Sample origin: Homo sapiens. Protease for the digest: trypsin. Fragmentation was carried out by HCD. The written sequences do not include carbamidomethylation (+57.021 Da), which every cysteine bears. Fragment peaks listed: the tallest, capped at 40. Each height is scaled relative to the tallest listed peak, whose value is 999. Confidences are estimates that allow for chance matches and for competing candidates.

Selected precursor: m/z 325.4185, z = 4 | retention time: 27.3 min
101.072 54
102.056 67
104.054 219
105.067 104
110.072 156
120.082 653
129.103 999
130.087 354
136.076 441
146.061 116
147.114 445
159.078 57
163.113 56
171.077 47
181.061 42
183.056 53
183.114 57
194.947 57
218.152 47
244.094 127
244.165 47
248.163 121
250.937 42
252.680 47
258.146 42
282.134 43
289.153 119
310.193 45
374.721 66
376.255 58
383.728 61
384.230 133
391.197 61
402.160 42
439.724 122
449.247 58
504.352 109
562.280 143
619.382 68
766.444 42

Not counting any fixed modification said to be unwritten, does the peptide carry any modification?
No reportable modification.

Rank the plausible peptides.
ASQDMFDKKTK 0.99

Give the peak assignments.
101.072: imm(Q)
104.054: imm(M)
120.082: imm(F)
129.103: y1-H2O
130.087: y1-NH3
147.114: y1
159.078: b2
244.094: int. QD
244.165: y4-NH3²⁺
248.163: y2
252.680: y4²⁺
310.193: y5²⁺
374.721: y6-H2O²⁺
376.255: y3
383.728: y6²⁺
391.197: int. FDK
402.160: b4
449.247: y7²⁺
504.352: y4
562.280: y9-NH3²⁺
619.382: y5
766.444: y6